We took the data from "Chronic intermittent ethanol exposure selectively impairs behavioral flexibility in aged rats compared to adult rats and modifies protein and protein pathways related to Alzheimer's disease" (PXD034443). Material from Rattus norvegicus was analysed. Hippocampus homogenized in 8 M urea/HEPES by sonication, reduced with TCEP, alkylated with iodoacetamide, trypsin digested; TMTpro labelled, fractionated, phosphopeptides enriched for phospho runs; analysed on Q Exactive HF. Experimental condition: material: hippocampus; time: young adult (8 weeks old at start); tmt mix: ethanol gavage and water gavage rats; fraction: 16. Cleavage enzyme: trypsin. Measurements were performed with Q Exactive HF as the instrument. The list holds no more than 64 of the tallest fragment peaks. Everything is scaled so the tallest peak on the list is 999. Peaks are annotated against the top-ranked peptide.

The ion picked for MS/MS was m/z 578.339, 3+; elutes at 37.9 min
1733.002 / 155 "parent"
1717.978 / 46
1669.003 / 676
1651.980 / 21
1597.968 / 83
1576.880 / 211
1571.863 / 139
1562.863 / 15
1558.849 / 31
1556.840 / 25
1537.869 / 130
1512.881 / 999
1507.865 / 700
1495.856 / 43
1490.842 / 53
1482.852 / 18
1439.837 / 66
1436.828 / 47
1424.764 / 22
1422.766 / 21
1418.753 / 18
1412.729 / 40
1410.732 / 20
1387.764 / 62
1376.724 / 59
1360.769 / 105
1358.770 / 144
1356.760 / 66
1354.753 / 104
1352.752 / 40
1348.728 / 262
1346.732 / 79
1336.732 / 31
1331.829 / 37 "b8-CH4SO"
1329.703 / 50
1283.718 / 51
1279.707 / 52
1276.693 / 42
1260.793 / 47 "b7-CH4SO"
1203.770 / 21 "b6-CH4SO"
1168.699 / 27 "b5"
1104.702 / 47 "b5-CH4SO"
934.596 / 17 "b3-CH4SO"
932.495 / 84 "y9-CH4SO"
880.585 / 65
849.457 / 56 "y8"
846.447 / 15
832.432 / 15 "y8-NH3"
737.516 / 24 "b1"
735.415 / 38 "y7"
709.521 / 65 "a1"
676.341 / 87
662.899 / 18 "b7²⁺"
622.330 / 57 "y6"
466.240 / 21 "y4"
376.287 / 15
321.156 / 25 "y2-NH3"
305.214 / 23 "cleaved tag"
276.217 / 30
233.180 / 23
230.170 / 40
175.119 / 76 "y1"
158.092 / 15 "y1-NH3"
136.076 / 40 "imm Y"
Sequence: [TMTpro]-K[TMTpro]M[Oxidation]NLGVGAYR
P(correct): 90%
Modified residues: a TMTpro tag on the N-terminus, a TMTpro tag on K1 and oxidation on M2
Theoretical neutral mass: 1731.9951 Da
Intensity explained: 16%
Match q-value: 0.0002
Precursor neutral mass: 1731.995 Da
Stretches of unproven order: A8-Y9